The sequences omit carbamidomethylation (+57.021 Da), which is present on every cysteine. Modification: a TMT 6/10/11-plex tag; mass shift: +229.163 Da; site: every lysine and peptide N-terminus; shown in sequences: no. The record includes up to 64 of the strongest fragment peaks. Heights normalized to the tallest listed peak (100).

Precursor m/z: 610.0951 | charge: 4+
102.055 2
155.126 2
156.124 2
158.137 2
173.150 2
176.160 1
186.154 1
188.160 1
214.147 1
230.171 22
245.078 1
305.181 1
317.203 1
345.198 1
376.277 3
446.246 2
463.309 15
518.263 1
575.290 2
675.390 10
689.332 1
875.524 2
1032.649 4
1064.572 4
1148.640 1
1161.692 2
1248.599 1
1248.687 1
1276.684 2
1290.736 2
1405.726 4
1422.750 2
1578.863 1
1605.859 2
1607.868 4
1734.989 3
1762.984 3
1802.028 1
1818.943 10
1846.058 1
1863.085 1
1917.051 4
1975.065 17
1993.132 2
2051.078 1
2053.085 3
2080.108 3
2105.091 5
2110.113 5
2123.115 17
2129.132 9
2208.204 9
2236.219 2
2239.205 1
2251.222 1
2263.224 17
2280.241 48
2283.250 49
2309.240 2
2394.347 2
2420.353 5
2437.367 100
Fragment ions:
  376.277 y1 +K
  463.309 y2 +S
  675.390 y4 +PD
  1032.649 y5 +K
  1161.692 y6 +E
  1290.736 y7 +E
  1863.085 y10 +NTK
  317.203 b1 +S
  446.246 b2 +E
  575.290 b3 +E
  689.332 b4 +N
  1276.684 b7 +TKE
  1405.726 b8 +E
  1762.984 b9 +K
  1975.065 b11 +PD
  1846.058 y10-NH3
  1248.687 a7
  1734.989 a9
  2437.367 precursor
  102.055 immonium E
  230.171 cleaved tag
Best candidate: SEENTKEEKPDSK
Certainty: firm
Molecular formula: C93[13C]16H181N21[15N]4O36 | Precursor mass error: -0.3 ppm | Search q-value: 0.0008 | Residues whose order the peaks leave open: T5-K6, P10-D11

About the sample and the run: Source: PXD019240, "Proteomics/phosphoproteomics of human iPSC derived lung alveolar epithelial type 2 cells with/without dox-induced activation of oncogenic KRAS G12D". Derived from Homo sapiens. The sample: strain: iPSC line with NKX2-1 GFP and SFTPC tdTomato reporters; material: iPSC-derived alveolar epithelial type 2 cells; genotype: doxycycline-inducible KRAS G12D in AAVS1; extract: whole proteome; tmt mix: doxycycline vs vehicle. Digested with trypsin. Instrument used: Q Exactive HF-X. Where isotope peaks gave a fragment's charge, it was converted to its singly charged m/z.